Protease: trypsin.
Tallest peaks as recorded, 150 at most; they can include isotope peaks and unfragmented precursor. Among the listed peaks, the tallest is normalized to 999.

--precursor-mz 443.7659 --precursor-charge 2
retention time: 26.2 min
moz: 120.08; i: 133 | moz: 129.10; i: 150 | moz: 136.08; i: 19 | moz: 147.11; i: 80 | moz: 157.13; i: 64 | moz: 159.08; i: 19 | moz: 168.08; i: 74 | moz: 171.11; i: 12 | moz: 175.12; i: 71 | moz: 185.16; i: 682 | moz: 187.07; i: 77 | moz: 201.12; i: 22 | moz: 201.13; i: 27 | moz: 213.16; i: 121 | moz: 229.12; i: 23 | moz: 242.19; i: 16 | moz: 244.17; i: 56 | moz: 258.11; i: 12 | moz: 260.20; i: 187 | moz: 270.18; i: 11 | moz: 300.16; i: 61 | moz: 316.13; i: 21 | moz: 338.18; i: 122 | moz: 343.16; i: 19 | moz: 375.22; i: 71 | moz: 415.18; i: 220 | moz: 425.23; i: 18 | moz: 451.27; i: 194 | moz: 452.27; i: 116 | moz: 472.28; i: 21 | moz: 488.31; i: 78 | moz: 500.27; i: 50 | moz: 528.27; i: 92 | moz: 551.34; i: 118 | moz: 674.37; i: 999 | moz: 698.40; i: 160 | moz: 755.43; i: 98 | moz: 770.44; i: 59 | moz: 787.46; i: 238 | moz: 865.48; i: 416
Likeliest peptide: VIGEIDIK (confidence 0.99)
Elemental formula: C40H71N9O13; Monoisotopic mass: 885.5171 Da; Precursor mass error: +0.1 ppm; Backbone bonds with an ion: 7 of 7; Measured neutral mass: 885.517 Da
What each peak is: 129.10 is y1-H2O, 147.11 is y1, 171.11 is int IG, 185.16 is a2, 201.12 is int ID-CO, 213.16 is b2, 229.12 is int ID, 242.19 is a3, 260.20 is y2, 270.18 is b3, 300.16 is int IGE, 375.22 is y3, 415.18 is int GEID, 488.31 is y4, 674.37 is y6, 787.46 is y7